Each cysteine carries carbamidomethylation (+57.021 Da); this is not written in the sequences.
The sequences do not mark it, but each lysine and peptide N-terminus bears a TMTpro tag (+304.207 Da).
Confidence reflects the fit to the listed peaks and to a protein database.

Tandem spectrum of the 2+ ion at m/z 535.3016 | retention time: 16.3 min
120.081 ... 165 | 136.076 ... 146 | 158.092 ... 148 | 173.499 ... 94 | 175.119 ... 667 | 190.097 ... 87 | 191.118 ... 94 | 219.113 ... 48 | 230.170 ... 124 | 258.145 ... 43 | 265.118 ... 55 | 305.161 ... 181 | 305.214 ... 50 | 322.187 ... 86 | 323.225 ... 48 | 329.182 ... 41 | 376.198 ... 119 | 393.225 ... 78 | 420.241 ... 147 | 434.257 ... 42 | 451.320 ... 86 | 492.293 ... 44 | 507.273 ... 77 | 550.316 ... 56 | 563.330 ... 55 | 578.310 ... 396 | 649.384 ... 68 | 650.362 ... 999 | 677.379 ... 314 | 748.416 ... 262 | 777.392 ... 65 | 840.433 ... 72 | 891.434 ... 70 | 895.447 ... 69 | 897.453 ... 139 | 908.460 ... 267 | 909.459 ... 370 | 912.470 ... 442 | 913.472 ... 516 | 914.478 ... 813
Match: DSAVAFR
Estimated confidence: 99%
Modifications: only the fixed ones; Monoisotopic mass: 1068.5888 Da; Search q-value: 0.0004; Protein match: XK-related protein 7 (Xkr7, Q5GH56); Measured neutral mass: 1068.589 Da
Ion assignments:
imm(F)	120.081
y(1)-NH3	158.092
y(1)	175.119
int(AF-CO)	191.118
int(AF)	219.113
int(SAV)	258.145
y(2)-NH3	305.161
intact tag	305.214
y(2)	322.187
int(SAVA)	329.182
y(3)-NH3	376.198
y(3)	393.225
b(1)	420.241
y(4)	492.293
b(2)	507.273
a(3)	550.316
y(5)	563.330
b(3)	578.310
a(4)	649.384
y(6)	650.362
b(4)	677.379
b(5)	748.416

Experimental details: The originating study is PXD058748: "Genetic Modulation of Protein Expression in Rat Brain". Sampled organism(s): Rattus norvegicus. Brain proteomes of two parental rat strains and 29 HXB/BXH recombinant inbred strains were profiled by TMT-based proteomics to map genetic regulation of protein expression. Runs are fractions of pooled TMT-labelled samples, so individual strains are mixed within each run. Experimental condition: material: whole brain. Enzymatic digestion was performed using trypsin. Recorded with HCD fragmentation (instrument: Orbitrap Fusion).